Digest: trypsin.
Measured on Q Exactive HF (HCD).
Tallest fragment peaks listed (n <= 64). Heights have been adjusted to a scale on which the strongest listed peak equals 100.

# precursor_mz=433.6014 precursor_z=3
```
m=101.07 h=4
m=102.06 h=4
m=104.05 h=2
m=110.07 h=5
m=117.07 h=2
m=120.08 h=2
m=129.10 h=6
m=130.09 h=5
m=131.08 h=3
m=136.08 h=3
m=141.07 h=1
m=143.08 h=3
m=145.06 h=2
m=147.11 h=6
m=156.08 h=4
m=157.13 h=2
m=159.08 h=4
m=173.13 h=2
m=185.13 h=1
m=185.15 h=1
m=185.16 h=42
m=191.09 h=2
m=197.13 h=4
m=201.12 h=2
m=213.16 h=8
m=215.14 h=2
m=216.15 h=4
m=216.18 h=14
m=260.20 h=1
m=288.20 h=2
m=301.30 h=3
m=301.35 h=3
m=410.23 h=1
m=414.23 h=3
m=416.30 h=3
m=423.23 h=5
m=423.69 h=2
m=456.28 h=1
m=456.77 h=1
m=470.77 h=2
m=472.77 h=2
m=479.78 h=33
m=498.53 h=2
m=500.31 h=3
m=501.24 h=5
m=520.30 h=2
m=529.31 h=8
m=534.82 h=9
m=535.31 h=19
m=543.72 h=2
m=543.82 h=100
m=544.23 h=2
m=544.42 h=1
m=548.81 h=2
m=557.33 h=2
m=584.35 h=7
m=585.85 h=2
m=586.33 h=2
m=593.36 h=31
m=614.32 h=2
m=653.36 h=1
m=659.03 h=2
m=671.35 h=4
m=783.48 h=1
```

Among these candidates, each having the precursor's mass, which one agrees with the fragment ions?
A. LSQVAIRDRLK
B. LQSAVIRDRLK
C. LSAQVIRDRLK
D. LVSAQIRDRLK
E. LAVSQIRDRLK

Chosen: D (LVSAQIRDRLK).

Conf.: almost certain
Annotated peaks: 101.07 is imm(Q), 129.10 is y1-H2O, 130.09 is y1-NH3, 131.08 is internal SA-CO, 141.07 is internal SA-H2O, 147.11 is y1, 159.08 is internal SA, 185.16 is a2, 213.16 is b2, 260.20 is y2, 416.30 is y3, 456.28 is y7-NH3++, 500.31 is y8++, 520.30 is b9++, 534.82 is y9-H2O++, 535.31 is y9-NH3++, 543.82 is y9++, 584.35 is y10-H2O++, 593.36 is y10++, 783.48 is y6-NH3